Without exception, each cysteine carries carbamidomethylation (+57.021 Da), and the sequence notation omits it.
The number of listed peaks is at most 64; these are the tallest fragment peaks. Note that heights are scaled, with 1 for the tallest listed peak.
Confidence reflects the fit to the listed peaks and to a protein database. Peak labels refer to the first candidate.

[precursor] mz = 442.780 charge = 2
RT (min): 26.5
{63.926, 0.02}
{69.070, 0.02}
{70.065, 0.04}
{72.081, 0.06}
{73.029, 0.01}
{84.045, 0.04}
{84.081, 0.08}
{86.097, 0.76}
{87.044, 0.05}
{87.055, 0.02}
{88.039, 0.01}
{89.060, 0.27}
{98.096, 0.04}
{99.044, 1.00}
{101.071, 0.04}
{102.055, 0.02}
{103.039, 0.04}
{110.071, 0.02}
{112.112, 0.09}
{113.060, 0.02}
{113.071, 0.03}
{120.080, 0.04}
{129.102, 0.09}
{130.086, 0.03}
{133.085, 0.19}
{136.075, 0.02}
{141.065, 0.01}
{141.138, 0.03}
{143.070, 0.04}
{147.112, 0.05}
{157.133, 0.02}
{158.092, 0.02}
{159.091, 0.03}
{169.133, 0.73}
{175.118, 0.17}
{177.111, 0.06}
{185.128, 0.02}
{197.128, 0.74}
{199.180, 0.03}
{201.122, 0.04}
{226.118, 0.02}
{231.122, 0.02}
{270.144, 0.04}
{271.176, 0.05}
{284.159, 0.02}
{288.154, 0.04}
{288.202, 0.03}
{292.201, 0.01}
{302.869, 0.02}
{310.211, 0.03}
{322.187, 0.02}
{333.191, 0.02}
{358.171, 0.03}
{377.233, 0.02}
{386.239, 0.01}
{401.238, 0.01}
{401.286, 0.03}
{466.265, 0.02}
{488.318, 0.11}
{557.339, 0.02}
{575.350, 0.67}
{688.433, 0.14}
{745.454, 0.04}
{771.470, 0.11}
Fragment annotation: y1 (175.118); y2 (288.202); y3 (401.286); y4 (488.318); y5 (575.350); y6 (688.433); y7 (745.454); b2 (197.128); b3 (310.211); y1-NH3 (158.092); y2-NH3 (271.176); y5-H2O (557.339); b3-H2O (292.201); b5-H2O (466.265); a1 (112.112); a2 (169.133); internal-IS (201.122); internal-ISS-H2O (270.144); internal-ISS (288.154); internal-ISSL (401.238); imm(L/I) (86.097)
Candidate: [+26.0157]-LGISSLIR - likely, 65%
Precursor neutral mass: 883.545 Da

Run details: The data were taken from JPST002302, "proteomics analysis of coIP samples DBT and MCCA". The material is from Mus musculus. Experimental condition: genotype: wild type; treatment: anti-MCCA antibody pull-down. Proteolysis: trypsin. Setup: Q Exactive, HCD.